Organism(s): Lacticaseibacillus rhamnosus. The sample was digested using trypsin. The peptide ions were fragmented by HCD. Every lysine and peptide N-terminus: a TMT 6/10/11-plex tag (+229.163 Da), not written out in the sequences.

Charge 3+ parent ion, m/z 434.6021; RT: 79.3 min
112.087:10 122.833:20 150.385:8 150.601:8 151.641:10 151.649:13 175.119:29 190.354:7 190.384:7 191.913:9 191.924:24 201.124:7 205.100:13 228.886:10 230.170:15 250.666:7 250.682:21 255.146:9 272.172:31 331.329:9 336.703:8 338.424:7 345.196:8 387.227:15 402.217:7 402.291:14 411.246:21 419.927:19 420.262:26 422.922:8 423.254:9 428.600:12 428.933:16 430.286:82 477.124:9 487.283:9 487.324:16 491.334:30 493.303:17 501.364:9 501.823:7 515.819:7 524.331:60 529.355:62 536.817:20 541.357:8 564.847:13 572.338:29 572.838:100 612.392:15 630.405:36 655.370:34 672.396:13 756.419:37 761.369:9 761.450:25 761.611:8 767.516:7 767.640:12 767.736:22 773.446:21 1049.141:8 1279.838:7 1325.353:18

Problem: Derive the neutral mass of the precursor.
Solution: 1300.784 Da, which is the difference m/z − 1.00728 multiplied by 3.

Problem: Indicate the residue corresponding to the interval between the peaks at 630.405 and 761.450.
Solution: The interval measures 131.045 and matches methionine (M), residue mass 131.040.

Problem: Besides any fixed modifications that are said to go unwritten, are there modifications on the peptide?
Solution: No.

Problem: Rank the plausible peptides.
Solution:
1. SLVTMIRPR (0.99)

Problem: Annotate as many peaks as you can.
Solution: y1 = 175.119, y2 = 272.172, y4 = 541.357, y5 = 672.396, y5^2 = 336.703, y6 = 773.446, y6^2 = 387.227, y8^2 = 493.303, b2 = 430.286, b3 = 529.355, b4 = 630.405, b5 = 761.450, b7^2 = 515.819, y2-NH3 = 255.146, y3-NH3 = 411.246, y4-NH3 = 524.331, y5-NH3 = 655.370, y6-NH3 = 756.419, b4-H2O = 612.392, a2 = 402.291, a3 = 501.364, p-H2O^3 = 428.600, p-NH3^3 = 428.933, int. VT = 201.124, R-NH3 immonium = 112.087, cleaved tag = 230.170

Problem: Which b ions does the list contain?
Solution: b2, b3, b4, b5 and b7.

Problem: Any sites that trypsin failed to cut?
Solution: No site was missed.

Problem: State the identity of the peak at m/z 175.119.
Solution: The peak at m/z 175.119 is y1: the last residue (R), charge 1+.

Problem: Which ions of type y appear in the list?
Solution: y1, y2, y4, y5, y6 and y8.